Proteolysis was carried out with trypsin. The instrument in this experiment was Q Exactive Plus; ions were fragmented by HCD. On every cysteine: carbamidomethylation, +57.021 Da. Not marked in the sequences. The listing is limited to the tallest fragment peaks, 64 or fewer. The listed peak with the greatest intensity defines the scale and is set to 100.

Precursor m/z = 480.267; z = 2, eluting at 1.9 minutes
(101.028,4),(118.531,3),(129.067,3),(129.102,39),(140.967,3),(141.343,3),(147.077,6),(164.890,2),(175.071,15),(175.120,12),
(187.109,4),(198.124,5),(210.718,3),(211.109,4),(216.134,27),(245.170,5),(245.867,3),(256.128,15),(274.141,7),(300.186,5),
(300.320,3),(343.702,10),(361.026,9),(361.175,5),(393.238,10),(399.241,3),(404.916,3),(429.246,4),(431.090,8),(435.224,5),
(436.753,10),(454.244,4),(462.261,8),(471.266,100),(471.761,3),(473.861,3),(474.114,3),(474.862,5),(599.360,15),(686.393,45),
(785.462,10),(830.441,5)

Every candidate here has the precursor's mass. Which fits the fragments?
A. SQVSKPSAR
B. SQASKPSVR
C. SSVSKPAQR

C

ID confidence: high, 99%
Fragment annotation: [(175.12, "y1"), (471.27, "y4"), (599.36, "y5"), (300.19, "y5^2"), (686.39, "y6"), (343.70, "y6^2"), (785.46, "y7"), (393.24, "y7^2"), (436.75, "y8^2"), (175.07, "b2"), (274.14, "b3"), (361.18, "b4"), (454.24, "y4-NH3"), (256.13, "b3-H2O"), (147.08, "a2"), (471.76, "precursor-NH3^2"), (187.11, "internal-SV"), (198.12, "internal-SK-H2O"), (216.13, "internal-SK")]